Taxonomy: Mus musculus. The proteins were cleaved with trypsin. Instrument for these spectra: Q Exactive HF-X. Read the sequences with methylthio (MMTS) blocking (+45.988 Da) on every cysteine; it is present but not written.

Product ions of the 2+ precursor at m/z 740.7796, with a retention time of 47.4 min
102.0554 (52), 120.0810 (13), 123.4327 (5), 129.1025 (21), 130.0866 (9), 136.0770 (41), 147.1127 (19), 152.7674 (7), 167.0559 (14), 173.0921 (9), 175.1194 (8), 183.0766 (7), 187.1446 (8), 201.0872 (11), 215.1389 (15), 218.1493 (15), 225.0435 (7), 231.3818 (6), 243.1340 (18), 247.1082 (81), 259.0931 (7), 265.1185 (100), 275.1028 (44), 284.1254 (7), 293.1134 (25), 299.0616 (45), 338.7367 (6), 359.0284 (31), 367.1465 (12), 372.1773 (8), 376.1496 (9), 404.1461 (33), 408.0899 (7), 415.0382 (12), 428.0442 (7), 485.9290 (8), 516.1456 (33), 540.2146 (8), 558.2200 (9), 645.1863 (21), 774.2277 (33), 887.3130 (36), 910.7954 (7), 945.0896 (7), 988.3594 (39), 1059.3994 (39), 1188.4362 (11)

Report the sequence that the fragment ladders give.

The precursor ion at m/z 740.7796 carries charge 2+, so its neutral mass is 1479.545 Da.

Stepping through the y ions from the C-terminus, beginning from water plus a proton (19.018):
y1 147.1127: +128.0949 = K
y2 218.1493: +71.0366 = A
y3 367.1465: +148.9972 = C(+45.99)
y4 516.1456: +148.9991 = C(+45.99)
y5 645.1863: +129.0407 = E
y6 774.2277: +129.0414 = E
y7 887.3130: +113.0853 = L/I
y8 988.3594: +101.0464 = T
y9 1059.3994: +71.0400 = A
y10 1188.4362: +129.0368 = E
MH+ exceeds the last y ion by 292.12, corresponding to possibly E + Y (order not shown)

Putting the steps together: [gap 292.12]EATLEECCAK. This is not a full sequence. I and L are not distinguished.

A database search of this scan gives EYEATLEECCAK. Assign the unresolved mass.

Gap 292.12 -> EY (292.106)
Total: 1479.539 Da calculated, 1479.545 Da from the precursor.

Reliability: 0.99
Peak assignments:
y(1) +K: 147.1127
y(2) +A: 218.1493
y(3) +C: 367.1465
y(4) +C: 516.1456
y(5) +E: 645.1863
y(6) +E: 774.2277
y(7) +L: 887.3130
y(8) +T: 988.3594
y(9) +A: 1059.3994
y(10) +E: 1188.4362
b(2) +EY: 293.1134
y(1)-H2O: 129.1025
y(1)-NH3: 130.0866
b(2)-H2O: 275.1028
b(3)-H2O: 404.1461
a(1): 102.0554
a(2): 265.1185
int. AT: 173.0921
int. EA-H2O: 183.0766
int. TL-CO: 187.1446
int. EA: 201.0872
int. TL: 215.1389
int. LE: 243.1340
int. EE: 259.0931
int. LEE: 372.1773
int. EEC: 408.0899
int. ECC: 428.0442
immonium Y: 136.0770